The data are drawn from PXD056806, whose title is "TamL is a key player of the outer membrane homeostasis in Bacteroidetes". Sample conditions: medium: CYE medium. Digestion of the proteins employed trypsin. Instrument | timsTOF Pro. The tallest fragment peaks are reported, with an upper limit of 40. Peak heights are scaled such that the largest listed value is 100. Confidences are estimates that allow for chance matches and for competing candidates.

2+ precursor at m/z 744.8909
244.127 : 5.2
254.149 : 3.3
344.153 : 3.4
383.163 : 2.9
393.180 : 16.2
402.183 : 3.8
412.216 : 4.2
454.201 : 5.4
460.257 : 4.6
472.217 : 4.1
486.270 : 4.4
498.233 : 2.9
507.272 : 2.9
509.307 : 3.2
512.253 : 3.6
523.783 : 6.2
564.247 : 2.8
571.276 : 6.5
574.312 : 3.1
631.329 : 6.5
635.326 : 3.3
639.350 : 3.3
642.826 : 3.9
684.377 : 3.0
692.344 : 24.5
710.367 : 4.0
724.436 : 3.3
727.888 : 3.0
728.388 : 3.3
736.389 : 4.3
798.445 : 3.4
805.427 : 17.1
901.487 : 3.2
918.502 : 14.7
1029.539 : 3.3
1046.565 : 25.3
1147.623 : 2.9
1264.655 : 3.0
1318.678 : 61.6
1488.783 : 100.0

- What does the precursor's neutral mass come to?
  Evaluating 2 × (m/z − 1.00728) gives 1487.767 Da.

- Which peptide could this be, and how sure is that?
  {"AVGGGTGALIGNKMDK": "fairly high"}

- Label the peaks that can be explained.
  y3: 393.180
y5: 635.326
y6: 692.344
y7: 805.427
y8: 918.502
y10: 1046.565
y10^2+: 523.783
y11: 1147.623
y11^2+: 574.312
y13^2+: 631.329
y14: 1318.678
b8: 571.276
b9: 684.377
y2-H2O: 244.127
y8-NH3: 901.487
y9-H2O^2+: 486.270
y10-NH3: 1029.539
precursor-NH3^2+: 736.389
precursor: 1488.783

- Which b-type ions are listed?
  b8 and b9.

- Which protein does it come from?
  Outer membrane protein OmpA (SAMN05444388_103241, A0A1M5KWV7), residues 68 to 83 (shared; other genes: 1).

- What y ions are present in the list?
  y3, y5, y6, y7, y8, y10, y11, y13 and y14.

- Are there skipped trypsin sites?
  missed=1; after K13.